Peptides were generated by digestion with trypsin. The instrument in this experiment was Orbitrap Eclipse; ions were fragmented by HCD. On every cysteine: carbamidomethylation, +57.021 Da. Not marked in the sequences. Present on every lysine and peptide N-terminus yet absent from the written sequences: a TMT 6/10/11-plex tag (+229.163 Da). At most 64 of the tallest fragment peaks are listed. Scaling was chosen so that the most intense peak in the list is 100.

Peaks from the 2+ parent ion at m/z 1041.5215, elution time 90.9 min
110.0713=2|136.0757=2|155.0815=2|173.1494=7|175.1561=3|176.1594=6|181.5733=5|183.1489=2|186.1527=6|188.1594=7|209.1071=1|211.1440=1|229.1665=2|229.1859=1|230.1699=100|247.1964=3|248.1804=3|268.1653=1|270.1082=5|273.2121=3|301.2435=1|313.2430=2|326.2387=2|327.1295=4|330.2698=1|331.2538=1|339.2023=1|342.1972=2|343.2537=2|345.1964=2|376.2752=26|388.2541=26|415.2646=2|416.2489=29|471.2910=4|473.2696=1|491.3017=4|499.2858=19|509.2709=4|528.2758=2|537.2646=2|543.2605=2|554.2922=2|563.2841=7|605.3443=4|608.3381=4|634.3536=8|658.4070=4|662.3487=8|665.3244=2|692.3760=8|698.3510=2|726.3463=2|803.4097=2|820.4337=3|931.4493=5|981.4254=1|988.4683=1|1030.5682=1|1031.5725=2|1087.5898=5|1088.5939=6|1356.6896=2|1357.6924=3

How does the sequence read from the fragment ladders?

Precursor neutral mass is 2081.028 Da (m/z 1041.5215, charge state 2+).

y fragments, read from the C-terminus, starting with one water and one proton (19.018):
y1 376.2752: +357.2574 = K(+229.16)
y2 491.3017: +115.0265 = D
y3 605.3443: +114.0426 = N
y4 692.3760: +87.0317 = S
y5 820.4337: +128.0577 = Q
y7 1030.5682: +210.1345 = maybe L/I + P; order not shown
y8 1087.5898: +57.0216 = G
y(n) 1356.6896: +269.0998 = a gap of unknown composition
The whole peptide (MH+) lies 725.35 above the last y ion, matching a gap of unknown composition

b-ion series, N-terminus onward, starting at 1.007 (a proton):
b1 416.2489: +415.2416 = W with the terminal +229.16
b2 563.2841: +147.0352 = M(+15.99)
b3 726.3463: +163.0622 = Y

Reading, N- to C-terminus: WM[Oxidation]Y<269.0998>G<210.1345>QSNDK (unresolved stretches are given as masses).

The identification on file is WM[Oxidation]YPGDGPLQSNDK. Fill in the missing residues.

The gap of 269.0998 is PGD, calculated 269.101.
The gap of 210.1345 is PL, calculated 210.137.
Calculated mass 2081.029 Da; observed 2081.028 Da.

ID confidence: almost certain
Assignments:
Imm-Y 136.08
intact tag 230.17
GPL internal 268.17
PGD internal 270.11
PGDG internal 327.13
PLQ internal 339.20
y1 376.28
a1 388.25
b1 416.25
y2 491.30
b2-CH4SO 499.29
PGDGPL internal 537.26
b2 563.28
y3 605.34
b3-CH4SO 662.35
y4 692.38
a3 698.35
b3 726.35
y5-NH3 803.41
y5 820.43
b6-CH4SO 931.45
b7-CH4SO 988.47
y7 1030.57
y8 1087.59
y8 M+1 1088.59
y11 1356.69